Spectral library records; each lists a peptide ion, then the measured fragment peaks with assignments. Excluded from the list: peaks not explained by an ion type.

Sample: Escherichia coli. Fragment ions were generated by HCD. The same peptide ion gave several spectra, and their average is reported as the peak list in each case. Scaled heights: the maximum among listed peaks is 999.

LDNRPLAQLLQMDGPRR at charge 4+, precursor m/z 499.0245
157.134 (103) internal-LA-CO
175.119 (280) y1
183.149 (79) internal-PL-CO
185.129 (54) internal-LA
199.181 (89) internal-LL-CO
200.103 (39) internal-AQ
201.124 (127) a2
211.144 (49) internal-PL
227.176 (34) internal-LL
229.118 (97) b2
234.638 (48) y4-NH3++
243.151 (999) y4++
271.151 (40) internal-NR
298.661 (39) b5++
366.184 (73) y6++
386.178 (47) internal-DNR
390.722 (39) b7++
421.209 (37) y7-H2O++
421.703 (74) y7-NH3++
430.215 (193) y7++
454.752 (57) b8++
468.269 (85) y4-NH3
485.296 (215) y4
486.757 (396) y8++
543.299 (339) y9++
588.994 (532) y15+++
596.315 (40) b5
598.320 (41) y10-H2O++
598.816 (119) y10-NH3++
607.329 (147) y10++
627.337 (559) y16+++
642.847 (101) y11++
709.399 (93) b6
714.336 (74) y6-NH3
739.402 (37) y13-NH3++
747.916 (128) y13++
752.441 (86) a7
780.438 (165) b7
842.395 (65) y7-NH3
880.500 (41) a8
908.496 (180) b8
1021.579 (48) b9
Est. probability: 99%

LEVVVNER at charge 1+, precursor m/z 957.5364
72.081 (102) immonium V
86.097 (44) immonium L/I
112.087 (93) immonium R-NH3
171.150 (41) internal-VV-CO
175.119 (999) y1
199.145 (70) internal-VV
214.119 (71) internal-VN
243.134 (285) b2
244.093 (64) internal-NE
304.161 (77) y2
328.188 (34) internal-EVV
342.202 (500) b3
413.276 (71) a4
418.206 (51) y3
441.270 (338) b4
500.247 (131) y4-NH3
512.348 (40) a5
517.275 (41) y4
540.338 (59) b5
715.408 (328) y6
940.506 (67) precursor-NH3
Est. probability: 99%